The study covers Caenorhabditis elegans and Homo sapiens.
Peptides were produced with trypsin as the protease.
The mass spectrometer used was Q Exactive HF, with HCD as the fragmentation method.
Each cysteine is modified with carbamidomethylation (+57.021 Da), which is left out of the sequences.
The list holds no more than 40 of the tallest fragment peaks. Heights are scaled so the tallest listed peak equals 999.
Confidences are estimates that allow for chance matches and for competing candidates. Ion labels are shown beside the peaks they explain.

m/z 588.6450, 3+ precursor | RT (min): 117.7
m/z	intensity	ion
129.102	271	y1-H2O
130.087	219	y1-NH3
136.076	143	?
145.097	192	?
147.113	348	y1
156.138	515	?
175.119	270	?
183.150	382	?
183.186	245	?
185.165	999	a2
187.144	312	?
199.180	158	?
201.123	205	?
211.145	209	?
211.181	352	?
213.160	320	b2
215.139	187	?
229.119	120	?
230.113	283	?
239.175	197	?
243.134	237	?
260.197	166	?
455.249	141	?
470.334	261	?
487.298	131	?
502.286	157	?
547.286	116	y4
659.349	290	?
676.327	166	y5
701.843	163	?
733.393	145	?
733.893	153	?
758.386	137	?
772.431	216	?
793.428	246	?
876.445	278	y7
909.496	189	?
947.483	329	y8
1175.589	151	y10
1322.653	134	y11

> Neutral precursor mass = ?
A neutral mass of 1762.913 Da follows from (m/z − 1.00728) × 3.

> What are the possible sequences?
VLTQFDIASLEEDRK (high, 99%)

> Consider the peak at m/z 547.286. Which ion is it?
m/z 547.286 is assigned as y4, that is, the last 4 residues (EDRK), charge 1+.

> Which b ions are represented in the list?
b2.

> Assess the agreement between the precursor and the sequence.
Compared with the calculated m/z (588.6440), the error amounts to +1.7 ppm.